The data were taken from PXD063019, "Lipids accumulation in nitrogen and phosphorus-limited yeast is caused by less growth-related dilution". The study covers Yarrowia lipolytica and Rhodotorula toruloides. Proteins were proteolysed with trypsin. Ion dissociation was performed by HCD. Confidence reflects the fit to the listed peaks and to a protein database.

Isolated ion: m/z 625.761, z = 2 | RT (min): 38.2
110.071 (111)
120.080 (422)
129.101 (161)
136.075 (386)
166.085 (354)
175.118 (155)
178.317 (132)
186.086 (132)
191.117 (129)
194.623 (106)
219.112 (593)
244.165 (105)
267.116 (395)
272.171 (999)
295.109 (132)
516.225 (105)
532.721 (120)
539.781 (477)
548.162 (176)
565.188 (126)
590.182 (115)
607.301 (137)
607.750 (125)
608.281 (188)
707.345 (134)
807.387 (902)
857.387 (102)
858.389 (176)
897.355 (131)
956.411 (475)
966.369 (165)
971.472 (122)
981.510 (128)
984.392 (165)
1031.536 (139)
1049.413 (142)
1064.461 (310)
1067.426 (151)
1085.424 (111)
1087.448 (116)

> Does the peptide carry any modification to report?
No, none.

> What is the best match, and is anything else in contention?
YMYNHSTSTF - 99%

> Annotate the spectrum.
m/z 166.085: y1
m/z 956.411: y8
m/z 1087.448: y9
m/z 295.109: b2
m/z 897.355: b7
m/z 984.392: b8
m/z 1085.424: b9
m/z 966.369: b8-H2O
m/z 1067.426: b9-H2O
m/z 267.116: a2
m/z 110.071: Imm-H
m/z 120.080: Imm-F
m/z 136.075: Imm-Y

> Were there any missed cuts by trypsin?
No missed cleavages.